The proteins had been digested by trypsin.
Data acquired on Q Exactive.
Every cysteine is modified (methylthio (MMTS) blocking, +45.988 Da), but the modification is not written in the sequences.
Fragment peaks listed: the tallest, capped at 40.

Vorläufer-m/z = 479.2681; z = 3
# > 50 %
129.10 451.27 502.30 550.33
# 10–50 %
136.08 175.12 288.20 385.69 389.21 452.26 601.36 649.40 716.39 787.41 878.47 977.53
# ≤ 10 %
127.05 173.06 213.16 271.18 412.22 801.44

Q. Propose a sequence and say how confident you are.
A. KSDKVNDVVYIR
Confidence in the match: near certain

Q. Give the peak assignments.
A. 136.08 = Y immonium | 175.12 = y1 | 271.18 = y2-NH3 | 288.20 = y2 | 385.69 = b7-NH3 2+ | 451.27 = y3 | 550.33 = y4 | 649.40 = y5 | 787.41 = b7 | 878.47 = y7 | 977.53 = y8

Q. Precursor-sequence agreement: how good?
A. Compared with the calculated m/z (479.2683), the error amounts to -0.4 ppm.

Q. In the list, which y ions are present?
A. y1, y2, y3, y4, y5, y7 and y8.

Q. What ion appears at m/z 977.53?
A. The ion y8 gives the peak at m/z 977.53; it corresponds to the last 8 residues (VNDVVYIR), charge 1+.

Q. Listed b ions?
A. b7.